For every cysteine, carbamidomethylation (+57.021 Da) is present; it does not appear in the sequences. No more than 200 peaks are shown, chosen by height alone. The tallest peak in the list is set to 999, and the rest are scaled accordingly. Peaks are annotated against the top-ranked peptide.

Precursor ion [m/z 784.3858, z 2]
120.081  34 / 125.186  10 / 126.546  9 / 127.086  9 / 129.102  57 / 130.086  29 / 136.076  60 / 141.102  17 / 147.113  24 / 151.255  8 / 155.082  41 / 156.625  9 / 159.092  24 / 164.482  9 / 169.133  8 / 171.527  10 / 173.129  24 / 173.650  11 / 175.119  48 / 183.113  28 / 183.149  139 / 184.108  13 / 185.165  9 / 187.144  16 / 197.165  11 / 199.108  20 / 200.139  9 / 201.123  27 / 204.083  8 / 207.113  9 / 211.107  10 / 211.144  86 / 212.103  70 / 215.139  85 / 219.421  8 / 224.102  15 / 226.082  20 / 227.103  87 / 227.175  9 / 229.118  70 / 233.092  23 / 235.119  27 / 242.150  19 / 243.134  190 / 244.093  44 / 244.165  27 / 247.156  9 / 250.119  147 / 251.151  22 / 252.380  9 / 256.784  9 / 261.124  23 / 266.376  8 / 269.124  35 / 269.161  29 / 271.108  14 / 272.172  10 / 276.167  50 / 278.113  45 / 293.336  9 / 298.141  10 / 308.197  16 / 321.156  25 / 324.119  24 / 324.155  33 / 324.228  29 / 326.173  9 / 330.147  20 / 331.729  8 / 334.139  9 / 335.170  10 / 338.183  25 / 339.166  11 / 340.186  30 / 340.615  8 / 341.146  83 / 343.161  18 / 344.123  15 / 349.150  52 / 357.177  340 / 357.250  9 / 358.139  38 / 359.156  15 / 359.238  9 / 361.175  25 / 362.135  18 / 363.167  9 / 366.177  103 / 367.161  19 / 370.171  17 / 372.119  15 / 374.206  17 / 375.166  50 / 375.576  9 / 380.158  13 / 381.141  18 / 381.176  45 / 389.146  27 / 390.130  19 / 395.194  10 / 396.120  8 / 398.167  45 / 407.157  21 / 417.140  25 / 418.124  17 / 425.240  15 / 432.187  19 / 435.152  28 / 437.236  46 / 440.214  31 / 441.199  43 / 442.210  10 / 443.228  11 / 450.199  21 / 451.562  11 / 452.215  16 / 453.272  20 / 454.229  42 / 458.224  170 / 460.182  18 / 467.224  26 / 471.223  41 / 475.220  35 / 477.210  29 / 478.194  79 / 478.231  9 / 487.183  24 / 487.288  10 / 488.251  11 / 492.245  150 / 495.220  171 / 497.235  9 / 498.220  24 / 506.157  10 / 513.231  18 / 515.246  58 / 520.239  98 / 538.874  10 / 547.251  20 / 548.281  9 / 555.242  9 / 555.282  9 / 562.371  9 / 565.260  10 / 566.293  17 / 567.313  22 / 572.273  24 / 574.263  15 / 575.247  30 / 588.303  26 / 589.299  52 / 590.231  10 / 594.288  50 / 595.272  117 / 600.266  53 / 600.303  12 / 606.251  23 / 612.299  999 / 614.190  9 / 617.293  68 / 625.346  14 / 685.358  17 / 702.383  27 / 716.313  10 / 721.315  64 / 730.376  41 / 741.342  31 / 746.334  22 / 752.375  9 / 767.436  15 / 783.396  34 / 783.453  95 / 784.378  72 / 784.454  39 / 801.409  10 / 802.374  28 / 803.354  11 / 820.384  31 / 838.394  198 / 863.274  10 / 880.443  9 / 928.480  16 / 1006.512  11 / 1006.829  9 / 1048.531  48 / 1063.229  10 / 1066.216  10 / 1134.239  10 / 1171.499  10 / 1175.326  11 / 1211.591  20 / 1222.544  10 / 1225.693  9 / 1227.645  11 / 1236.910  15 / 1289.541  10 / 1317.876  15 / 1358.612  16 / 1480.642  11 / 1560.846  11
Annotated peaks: 361.175 y3 | 458.224 y4 | 515.246 y5 | 612.299 y6 | 741.342 y7 | 838.394 y8 | 1048.531 y10 | 1211.591 y11 | 243.134 b2 | 357.177 b3 | 520.239 b4 | 617.293 b5 | 730.376 b6 | 229.118 y2-H2O | 343.161 y3-H2O | 440.214 y4-H2O | 441.199 y4-NH3 | 497.235 y5-H2O | 498.220 y5-NH3 | 594.288 y6-H2O | 595.272 y6-NH3 | 820.384 y8-H2O | 339.166 b3-H2O | 600.266 b5-NH3 | 215.139 a2 | 492.245 a4 | 589.299 a5 | 702.383 a6 | 127.086 internal PG-CO | 155.082 internal PG | 183.149 internal PI-CO | 184.108 internal PN-CO | 199.108 internal PE-CO | 211.144 internal PI | 212.103 internal PN | 226.082 internal EN-H2O | 227.103 internal PE | 244.093 internal EN | 250.119 internal NY-CO | 261.124 internal YP | 269.124 internal GPN | 278.113 internal NY | 308.197 internal PIP | 324.155 internal PEP | 340.186 internal IPE | 341.146 internal PNE | 366.177 internal PGPN | 374.206 internal YPI | 375.166 internal NYP | 381.176 internal PEPG | 389.146 internal ENY-H2O | 398.167 internal GPNE | 407.157 internal ENY | 437.236 internal PIPE | 478.231 internal PEPGP | 488.251 internal NYPI | 495.220 internal PGPNE | 136.076 imm Y
Interpretation: LENYPIPEPGPNEV [99%]
Molecular formula: C71H106N16O24
Theoretical neutral mass: 1566.7566 Da
Mass error: +0.3 ppm
Observed mass: 1566.757 Da
Residues the ladder does not order: L1-E2, N12-V14

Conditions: This one is from Homo sapiens. Sample details: clinical group: histologically normal; time: fetal; material: liver; extract: basic reversed-phase peptide fractionation; method: basic reversed-phase fractionation, LTQ Orbitrap Elite; fraction: 22. For these spectra the fragmentation method was HCD.